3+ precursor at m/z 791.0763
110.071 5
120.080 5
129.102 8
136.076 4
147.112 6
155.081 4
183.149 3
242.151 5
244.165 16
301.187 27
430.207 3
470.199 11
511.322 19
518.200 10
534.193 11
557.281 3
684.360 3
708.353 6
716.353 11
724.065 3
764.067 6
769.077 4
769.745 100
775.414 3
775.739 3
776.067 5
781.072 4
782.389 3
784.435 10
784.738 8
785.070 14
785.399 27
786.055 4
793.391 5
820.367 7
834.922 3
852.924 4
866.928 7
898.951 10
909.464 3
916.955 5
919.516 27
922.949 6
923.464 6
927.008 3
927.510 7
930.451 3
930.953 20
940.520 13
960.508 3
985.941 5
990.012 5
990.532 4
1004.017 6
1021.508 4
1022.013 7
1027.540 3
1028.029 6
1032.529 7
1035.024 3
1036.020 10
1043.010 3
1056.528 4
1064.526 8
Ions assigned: 120.080 (Imm-F), 129.102 (y1-H2O), 147.112 (y1), 244.165 (y2), 301.187 (y3), 430.207 (int(PGFQ)), 470.199 (b4-CH4SO), 511.322 (y5), 534.193 (b4), 716.353 (b12(2+)), 769.745 (precursor-CH4SO(3+)), 785.070 (precursor-H2O(3+)), 785.399 (precursor-NH3(3+)), 793.391 (b14(2+)), 866.928 (b15(2+)), 919.516 (y17(2+)), 930.953 (b16(2+)), 940.520 (y9), 1036.020 (b18(2+)), 1064.526 (b19(2+))
Proposed peptides:
#1 RM[Oxidation]DDQRVTVNSLPGFQPIGPK - 0.90
Formula: C102H167N31O32S
Mass error: -1.8 ppm
Share of listed intensity explained: 62%
Bonds covered: 8 of 20
Source protein: Purkinje cell protein 2 (Pcp2, P12660)
Neutral mass: 2370.207 Da
Order not shown by the fragments: R1-D4, Q5-L12, P13-G14, P17-I18

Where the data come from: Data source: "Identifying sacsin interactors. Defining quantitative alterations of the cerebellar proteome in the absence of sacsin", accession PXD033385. Organisms in this study: Homo sapiens and Mus musculus. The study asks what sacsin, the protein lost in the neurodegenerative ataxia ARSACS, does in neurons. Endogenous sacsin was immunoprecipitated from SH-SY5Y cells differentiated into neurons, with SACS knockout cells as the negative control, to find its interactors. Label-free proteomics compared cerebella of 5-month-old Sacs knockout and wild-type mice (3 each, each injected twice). Recorded for this sample: strain: C57BL/6; material: cerebellum; genotype: wild type; extract: whole tissue lysate (8 M urea); method: Orbitrap Exploris 480. The proteins were cleaved with trypsin. Fragmentation mode: HCD.